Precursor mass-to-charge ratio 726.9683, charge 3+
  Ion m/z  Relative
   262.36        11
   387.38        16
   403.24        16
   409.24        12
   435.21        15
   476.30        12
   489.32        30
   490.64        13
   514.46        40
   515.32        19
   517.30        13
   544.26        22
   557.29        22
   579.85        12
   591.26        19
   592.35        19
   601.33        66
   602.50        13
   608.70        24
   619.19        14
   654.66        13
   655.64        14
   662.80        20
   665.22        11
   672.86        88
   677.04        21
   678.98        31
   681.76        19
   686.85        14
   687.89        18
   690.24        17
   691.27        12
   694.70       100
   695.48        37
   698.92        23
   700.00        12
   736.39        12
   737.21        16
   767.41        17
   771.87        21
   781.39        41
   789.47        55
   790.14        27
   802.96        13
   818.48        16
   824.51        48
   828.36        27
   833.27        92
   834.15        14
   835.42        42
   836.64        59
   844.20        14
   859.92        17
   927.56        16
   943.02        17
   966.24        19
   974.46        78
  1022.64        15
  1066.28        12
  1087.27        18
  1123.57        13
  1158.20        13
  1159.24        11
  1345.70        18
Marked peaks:
ion	m/z
y5	514.46
y6 +S	601.33
y8 +SM(ox)	835.42
b6	828.36
b7 +V	927.56
b8 2+ +C(cam)	544.26
b9 2+ +A	579.85
b11 2+ +GE	672.86
b13 2+ +SM(ox)	790.14
b14 2+ +S	833.27
b17 2+ +PGQ	974.46
b14-H2O 2+	824.51
y5 isotope	515.32
y6 isotope	602.50
Likeliest peptide: RSNC(cam)YM(ox)VC(cam)AGESM(ox)SPGQGR
Certainty: very strong
PTMs: carbamidomethylation on C4, oxidation on M6, carbamidomethylation on C8 and oxidation on M13; Theoretical neutral mass: 2177.8711 Da; Precursor mass error: +5.5 ppm; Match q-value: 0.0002; Protein: Ryanodine receptor 2 (Ryr2, E9Q401); Location: 1482-1500; Neutral mass: 2177.883 Da

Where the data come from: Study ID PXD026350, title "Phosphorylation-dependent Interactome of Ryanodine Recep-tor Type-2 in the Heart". The sample under study is from Mus musculus. Sample details: material: heart ventricle lysate. Protease: trypsin. Spectra from LTQ Orbitrap Discovery, fragmentation method CID. Expect fragment mass errors of up to 0.5 m/z.